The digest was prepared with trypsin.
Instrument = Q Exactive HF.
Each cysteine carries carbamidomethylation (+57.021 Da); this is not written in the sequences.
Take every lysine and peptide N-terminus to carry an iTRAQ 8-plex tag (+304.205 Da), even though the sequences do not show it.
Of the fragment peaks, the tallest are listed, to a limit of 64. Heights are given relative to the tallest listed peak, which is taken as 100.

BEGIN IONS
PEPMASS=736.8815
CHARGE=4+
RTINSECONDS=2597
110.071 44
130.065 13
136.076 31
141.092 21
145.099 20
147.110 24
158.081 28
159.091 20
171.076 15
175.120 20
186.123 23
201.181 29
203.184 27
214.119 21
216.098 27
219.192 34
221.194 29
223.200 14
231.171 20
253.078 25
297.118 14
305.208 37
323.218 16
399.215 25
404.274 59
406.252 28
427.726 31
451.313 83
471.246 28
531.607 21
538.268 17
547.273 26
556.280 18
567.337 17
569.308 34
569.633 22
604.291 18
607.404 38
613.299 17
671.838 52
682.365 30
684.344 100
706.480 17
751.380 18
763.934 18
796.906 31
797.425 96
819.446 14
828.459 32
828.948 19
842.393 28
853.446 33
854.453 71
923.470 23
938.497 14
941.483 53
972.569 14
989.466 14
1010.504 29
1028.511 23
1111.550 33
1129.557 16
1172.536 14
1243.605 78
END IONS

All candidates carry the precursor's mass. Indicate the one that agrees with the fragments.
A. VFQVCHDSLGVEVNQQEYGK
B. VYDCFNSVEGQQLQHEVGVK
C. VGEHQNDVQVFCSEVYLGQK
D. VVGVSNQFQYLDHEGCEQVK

The answer is B, VYDCFNSVEGQQLQHEVGVK. Matching the b and y ions to the spectrum gives 3 for A, 11 for B, 2 for C and 2 for D.

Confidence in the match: confident, 99%
Annotated peaks: 451.313 y1; 404.274 b1; 110.071 Imm-H; 607.404 y3; 305.208 intact tag; 828.459 y12++; 136.076 Imm-Y; 682.365 b3; 842.393 b4; 763.934 y11++; 706.480 y4; 567.337 b2; 1172.536 b7-H2O; 972.569 y6; 989.466 b5; 819.446 y12-H2O++